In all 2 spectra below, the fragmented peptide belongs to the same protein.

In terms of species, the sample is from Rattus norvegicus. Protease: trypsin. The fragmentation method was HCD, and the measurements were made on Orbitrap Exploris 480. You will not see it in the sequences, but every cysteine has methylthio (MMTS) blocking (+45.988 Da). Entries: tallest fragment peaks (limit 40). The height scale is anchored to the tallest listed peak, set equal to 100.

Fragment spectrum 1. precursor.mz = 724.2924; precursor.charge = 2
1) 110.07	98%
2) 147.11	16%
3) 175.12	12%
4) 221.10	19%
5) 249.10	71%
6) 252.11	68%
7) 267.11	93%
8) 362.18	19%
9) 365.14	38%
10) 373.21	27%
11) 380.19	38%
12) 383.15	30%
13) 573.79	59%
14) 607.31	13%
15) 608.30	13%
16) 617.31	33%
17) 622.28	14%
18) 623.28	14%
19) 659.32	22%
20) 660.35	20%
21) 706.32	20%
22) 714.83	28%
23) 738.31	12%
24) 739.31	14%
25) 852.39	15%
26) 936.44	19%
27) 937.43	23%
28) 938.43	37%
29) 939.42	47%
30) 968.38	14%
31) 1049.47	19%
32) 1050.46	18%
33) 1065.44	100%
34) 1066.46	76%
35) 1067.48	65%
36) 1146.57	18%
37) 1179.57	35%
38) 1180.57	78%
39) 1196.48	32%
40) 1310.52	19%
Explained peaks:
147.11 y_1+
373.21 y_3+
607.31 y_5+
968.38 y_8+
1065.44 y_9+
1196.48 y_10+
1310.52 y_11+
252.11 b_2+
383.15 b_3+
365.14 b_3-H2O+
110.07 imm(H)
Call: HNMPPCDFSPEK - 99%

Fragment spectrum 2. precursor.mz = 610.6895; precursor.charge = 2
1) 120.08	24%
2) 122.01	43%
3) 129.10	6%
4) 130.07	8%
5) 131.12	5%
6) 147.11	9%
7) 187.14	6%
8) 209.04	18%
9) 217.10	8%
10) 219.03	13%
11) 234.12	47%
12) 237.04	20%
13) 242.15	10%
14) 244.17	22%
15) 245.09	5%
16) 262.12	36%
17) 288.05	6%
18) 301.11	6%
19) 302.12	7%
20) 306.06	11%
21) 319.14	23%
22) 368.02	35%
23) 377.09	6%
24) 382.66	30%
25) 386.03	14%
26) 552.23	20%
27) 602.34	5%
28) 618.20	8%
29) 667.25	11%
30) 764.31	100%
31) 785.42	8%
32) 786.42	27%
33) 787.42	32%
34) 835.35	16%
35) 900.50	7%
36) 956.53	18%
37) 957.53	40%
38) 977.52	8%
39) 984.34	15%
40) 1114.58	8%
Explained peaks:
147.11 y_1+
552.23 y_5+
667.25 y_6+
764.31 y_7+
382.66 y_7++
835.35 y_8+
984.34 y_9+
237.04 b_2+
386.03 b_3+
129.10 y_1-H2O+
219.03 b_2-H2O+
368.02 b_3-H2O+
122.01 a_1+
209.04 a_2+
618.20 int(PDGCQA)
Call: CSCAPDGCQAK - 99%

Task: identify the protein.
Alanine--glyoxylate aminotransferase 2, mitochondrial (Agxt2, Q64565).

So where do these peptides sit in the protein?
HNMPPCDFSPEK (44-55), CSCAPDGCQAK (250-260).

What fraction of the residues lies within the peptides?
23 of 512 residues covered (4%).